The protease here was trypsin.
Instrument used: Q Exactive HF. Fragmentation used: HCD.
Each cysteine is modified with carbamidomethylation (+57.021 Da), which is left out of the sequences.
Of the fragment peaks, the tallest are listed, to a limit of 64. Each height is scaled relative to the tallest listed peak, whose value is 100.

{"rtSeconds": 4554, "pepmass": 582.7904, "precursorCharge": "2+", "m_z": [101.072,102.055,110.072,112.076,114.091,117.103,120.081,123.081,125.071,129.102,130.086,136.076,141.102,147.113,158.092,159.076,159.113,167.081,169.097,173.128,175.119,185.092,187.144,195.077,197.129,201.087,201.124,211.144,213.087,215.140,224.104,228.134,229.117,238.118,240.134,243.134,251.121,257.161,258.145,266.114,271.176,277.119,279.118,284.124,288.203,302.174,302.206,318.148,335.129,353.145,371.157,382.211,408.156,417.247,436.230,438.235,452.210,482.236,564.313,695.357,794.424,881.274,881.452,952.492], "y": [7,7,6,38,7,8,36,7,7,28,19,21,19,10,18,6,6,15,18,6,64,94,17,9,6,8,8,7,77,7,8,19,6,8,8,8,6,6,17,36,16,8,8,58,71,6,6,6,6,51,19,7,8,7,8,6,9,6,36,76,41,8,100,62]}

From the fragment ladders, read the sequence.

The precursor sits at m/z 582.7904 with charge 2+, so the neutral mass is 1163.566 Da.

y ladder, read from the C-terminal end, beginning with water plus a proton (19.018):
y1 175.119: +156.101 = R
y2 288.203: +113.084 = L/I
y3 417.247: +129.044 = E
y4 564.313: +147.066 = F
y5 695.357: +131.044 = M
y6 794.424: +99.067 = V
y7 881.452: +87.028 = S
y8 952.492: +71.040 = A
Subtract the last y ion from the whole peptide (MH+): 212.08 = a mass that would fit D + P

b series from the N-terminal end, starting value H+ (1.007):
b2 213.087: +212.080 = a mass that would fit D + P
b3 284.124: +71.037 = A
b4 371.157: +87.033 = S

These singly charged ions give only part of the sequence: {212.080}ASVMFELR. L = Leu or Ile.

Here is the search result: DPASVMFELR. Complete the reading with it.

212.080: DP, 212.080 by calculation
Total: 1163.564 Da calculated, 1163.566 Da from the precursor.

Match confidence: 99%
Peak identities:
175.12  y1
288.20  y2
417.25  y3
564.31  y4
695.36  y5
794.42  y6
881.45  y7
952.49  y8
213.09  b2
284.12  b3
371.16  b4
158.09  y1-NH3
271.18  y2-NH3
195.08  b2-H2O
266.11  b3-H2O
353.15  b4-H2O
452.21  b5-H2O
185.09  a2
141.10  internal PA-CO
159.08  internal AS
169.10  internal PA
215.14  internal EL-CO
240.13  internal ASV-H2O
243.13  internal EL
251.12  internal MF-CO
258.15  internal ASV
277.12  internal FE
279.12  internal MF
318.15  internal SVM
408.16  internal MFE
102.06  immonium E
120.08  immonium F